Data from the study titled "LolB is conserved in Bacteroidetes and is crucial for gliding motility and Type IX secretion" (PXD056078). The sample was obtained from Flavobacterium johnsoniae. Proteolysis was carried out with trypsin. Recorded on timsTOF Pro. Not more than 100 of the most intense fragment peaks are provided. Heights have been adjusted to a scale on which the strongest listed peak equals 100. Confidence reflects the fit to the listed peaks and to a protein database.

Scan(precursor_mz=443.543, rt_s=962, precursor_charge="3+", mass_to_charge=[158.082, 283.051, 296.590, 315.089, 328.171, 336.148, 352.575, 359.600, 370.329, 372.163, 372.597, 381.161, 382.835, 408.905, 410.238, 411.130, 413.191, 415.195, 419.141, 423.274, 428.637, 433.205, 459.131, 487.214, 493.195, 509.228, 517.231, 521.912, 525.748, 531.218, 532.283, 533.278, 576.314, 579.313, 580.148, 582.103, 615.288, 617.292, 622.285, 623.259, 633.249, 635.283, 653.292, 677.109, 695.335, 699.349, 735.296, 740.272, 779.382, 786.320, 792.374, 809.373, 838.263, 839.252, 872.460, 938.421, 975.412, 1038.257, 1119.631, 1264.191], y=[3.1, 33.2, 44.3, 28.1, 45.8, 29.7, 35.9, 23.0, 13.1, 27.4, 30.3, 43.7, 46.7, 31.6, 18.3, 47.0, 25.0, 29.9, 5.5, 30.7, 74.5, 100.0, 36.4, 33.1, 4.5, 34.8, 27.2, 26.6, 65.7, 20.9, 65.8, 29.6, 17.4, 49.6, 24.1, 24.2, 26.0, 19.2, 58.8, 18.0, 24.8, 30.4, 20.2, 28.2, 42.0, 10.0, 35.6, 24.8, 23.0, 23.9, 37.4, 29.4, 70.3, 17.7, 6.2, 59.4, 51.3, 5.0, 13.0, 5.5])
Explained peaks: 433.205 = y3, 695.335 = y5, 809.373 = y6, 938.421 = y7, 415.195 = y3-H2O
Sequences that fit:
1. FDKENYVEER | secure, 99%
Calculated mass: 1327.6044 Da; Bonds covered: 4 of 9